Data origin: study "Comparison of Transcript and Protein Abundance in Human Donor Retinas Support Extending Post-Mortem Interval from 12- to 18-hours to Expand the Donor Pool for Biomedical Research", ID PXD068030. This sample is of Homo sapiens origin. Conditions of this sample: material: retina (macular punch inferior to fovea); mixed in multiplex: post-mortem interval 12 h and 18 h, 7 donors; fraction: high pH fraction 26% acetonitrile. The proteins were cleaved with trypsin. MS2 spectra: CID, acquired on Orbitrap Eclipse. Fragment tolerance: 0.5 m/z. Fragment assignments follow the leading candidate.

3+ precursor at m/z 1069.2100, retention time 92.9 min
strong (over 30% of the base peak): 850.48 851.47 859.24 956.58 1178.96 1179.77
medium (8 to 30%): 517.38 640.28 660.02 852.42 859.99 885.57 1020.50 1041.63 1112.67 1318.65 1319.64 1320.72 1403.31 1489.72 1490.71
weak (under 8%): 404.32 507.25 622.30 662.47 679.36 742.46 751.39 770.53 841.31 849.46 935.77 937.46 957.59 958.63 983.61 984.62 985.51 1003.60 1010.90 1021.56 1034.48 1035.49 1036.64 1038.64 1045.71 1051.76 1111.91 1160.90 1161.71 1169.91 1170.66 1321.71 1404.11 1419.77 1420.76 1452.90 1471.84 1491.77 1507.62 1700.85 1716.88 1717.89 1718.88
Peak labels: 850.48 [b5 or b14^2+]; 1178.96 [y22^2+]; 859.24 [y15^2+]; 1318.65 [y11]; 1490.71 [b12 M+1]; 1489.72 [b12]; 660.02 [y11^2+]; 1419.77 [y12]; 1420.76 [y12 M+1]; 507.25 [b2]; 679.36 [y6]; 1716.88 [y15]; 751.39 [b4]
Putative IDs:
1. [+304.2071]-SDPFVPPAASSEPLSTPWNELNYVGGR[+14.0157]	unlikely